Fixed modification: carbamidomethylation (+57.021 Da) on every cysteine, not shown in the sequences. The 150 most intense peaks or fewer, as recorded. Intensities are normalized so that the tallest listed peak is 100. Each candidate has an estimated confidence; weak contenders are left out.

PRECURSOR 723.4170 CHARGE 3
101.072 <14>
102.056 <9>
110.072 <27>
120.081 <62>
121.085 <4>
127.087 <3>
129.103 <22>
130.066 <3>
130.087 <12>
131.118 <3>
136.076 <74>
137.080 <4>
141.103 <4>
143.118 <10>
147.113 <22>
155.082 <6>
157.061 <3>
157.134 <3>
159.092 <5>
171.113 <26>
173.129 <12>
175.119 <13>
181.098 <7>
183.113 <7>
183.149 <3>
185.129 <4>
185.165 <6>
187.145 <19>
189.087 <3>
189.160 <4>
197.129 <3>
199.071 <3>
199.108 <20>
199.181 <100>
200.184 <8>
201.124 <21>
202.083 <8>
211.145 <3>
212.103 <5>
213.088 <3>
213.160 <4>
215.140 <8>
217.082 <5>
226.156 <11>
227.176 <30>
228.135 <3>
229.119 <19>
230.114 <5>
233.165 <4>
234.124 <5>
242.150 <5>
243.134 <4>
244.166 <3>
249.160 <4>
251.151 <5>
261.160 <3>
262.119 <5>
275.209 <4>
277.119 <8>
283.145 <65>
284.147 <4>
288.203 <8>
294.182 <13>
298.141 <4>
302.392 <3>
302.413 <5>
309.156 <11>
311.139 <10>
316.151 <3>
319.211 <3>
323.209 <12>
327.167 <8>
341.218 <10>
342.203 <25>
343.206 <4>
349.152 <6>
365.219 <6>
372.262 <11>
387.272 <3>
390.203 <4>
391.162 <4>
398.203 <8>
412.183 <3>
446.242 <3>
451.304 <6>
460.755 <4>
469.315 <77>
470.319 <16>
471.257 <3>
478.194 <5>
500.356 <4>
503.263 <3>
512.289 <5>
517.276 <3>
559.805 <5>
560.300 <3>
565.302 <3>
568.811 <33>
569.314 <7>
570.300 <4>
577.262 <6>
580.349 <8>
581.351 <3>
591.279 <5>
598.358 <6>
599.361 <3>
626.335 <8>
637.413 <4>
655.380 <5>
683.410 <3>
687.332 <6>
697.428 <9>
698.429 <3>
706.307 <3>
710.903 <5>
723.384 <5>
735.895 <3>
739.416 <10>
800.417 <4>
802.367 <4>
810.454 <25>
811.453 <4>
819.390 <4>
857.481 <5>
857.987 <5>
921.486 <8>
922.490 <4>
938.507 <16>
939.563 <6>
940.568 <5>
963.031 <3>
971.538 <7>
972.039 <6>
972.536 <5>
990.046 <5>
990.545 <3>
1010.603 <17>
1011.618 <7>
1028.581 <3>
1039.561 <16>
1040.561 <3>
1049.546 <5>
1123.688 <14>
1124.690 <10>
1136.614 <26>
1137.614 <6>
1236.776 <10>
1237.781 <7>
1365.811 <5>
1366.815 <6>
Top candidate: ILDLSNFEILAK[+114.0429]VEPPKK
ID confidence: high, 99%
Mods: a diglycine remnant of ubiquitin on K12 | Formula: C100H166N24O29 | Error: +1.8 ppm | Backbone bonds with an ion: 14 of 17 | Protein: Dual E2 ubiquitin-conjugating enzyme/E3 ubiquitin-protein ligase BIRC6 (BIRC6, Q9NR09) | Location: 914-931 | Organism: Homo sapiens | Precursor neutral mass: 2167.229 Da | Order taken from the database: S5-F7
What each peak is: 102.056: imm E; 120.081: imm F; 121.085: imm F 13C; 129.103: y1-H2O; 130.087: y1-NH3; 147.113: y1; 199.181: a2; 200.184: a2 13C; 227.176: b2; 275.209: y2; 298.141: int. DLS-H2O; 316.151: int. DLS; 323.209: int. PPK; 342.203: b3; 343.206: b3 13C; 349.152: int. SNF; 372.262: y3; 390.203: int. FEI; 391.162: int. NFE; 451.304: y4-H2O; 469.315: y4; 470.319: y4 13C; 471.257: int. K[+114.0429]VE; 478.194: int. SNFE; 580.349: y5-H2O; 581.351: y5-H2O 13C; 598.358: y5; 599.361: y5 13C; 683.410: y11 2+; 697.428: y6; 698.429: y6 13C; 857.481: y14 2+; 857.987: y14 2+ 13C; 939.563: y7; 940.568: y7 13C; 963.031: y16-NH3 2+; 971.538: y16 2+; 972.039: y16 2+ 13C; 972.536: y16 2+ 13C2; 1010.603: y8; 1123.688: y9; 1124.690: y9 13C; 1236.776: y10; 1237.781: y10 13C; 1365.811: y11; 1366.815: y11 13C

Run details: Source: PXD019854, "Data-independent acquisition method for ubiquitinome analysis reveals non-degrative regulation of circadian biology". The analysed material came from Homo sapiens. Experimental condition: strain: U2OS; material: cells; treatment: MG132 (proteasome inhibitor); dose: 10 µM; time: 4 h; medium: DMEM with 10% fetal bovine serum; extract: diGly (K-ε-GG) antibody enrichment; fraction: pool P2. Proteins were cut into peptides with trypsin. Instrument used: Q Exactive. Fragmentation used: HCD.